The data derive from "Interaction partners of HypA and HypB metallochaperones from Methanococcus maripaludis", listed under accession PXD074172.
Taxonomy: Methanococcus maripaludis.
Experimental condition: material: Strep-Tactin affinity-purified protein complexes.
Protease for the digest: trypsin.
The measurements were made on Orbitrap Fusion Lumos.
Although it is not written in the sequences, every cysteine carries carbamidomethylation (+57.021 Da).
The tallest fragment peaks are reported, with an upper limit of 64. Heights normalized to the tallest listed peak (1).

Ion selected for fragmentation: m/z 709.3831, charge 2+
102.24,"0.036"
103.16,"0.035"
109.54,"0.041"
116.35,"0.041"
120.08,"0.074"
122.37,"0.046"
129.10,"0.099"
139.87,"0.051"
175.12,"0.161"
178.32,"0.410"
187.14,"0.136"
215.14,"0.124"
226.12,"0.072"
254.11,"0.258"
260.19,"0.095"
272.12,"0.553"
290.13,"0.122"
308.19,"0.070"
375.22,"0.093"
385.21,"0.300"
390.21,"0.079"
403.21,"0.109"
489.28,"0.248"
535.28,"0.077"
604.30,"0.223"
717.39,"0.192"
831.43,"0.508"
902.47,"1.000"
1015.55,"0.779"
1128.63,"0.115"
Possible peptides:
- STTILANIDVTNR: 0.99
Formula: C59H104N18O22
Monoisotopic mass: 1416.7573 Da
Mass error: -4.0 ppm
Bonds covered: 9 of 12
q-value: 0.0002
Protein match: Radical SAM protein (H0S71_00565, A0A8T3VUY9)
Precursor neutral mass: 1416.752 Da
Order not fixed by the main ion series: S1-T3, T11-N12
Assignments:
102.24,"0.036" (n/a)
103.16,"0.035" (n/a)
109.54,"0.041" (n/a)
116.35,"0.041" (n/a)
120.08,"0.074" (n/a)
122.37,"0.046" (n/a)
129.10,"0.099" (n/a)
139.87,"0.051" (n/a)
175.12,"0.161" (y1)
178.32,"0.410" (n/a)
187.14,"0.136" (TI-28 internal)
215.14,"0.124" (TI internal)
226.12,"0.072" (n/a)
254.11,"0.258" (n/a)
260.19,"0.095" (n/a)
272.12,"0.553" (b3-18)
290.13,"0.122" (b3)
308.19,"0.070" (n/a)
375.22,"0.093" (a4)
385.21,"0.300" (b4-18)
390.21,"0.079" (y3)
403.21,"0.109" (b4)
489.28,"0.248" (y4)
535.28,"0.077" (n/a)
604.30,"0.223" (y5)
717.39,"0.192" (y6)
831.43,"0.508" (y7)
902.47,"1.000" (y8)
1015.55,"0.779" (y9)
1128.63,"0.115" (y10)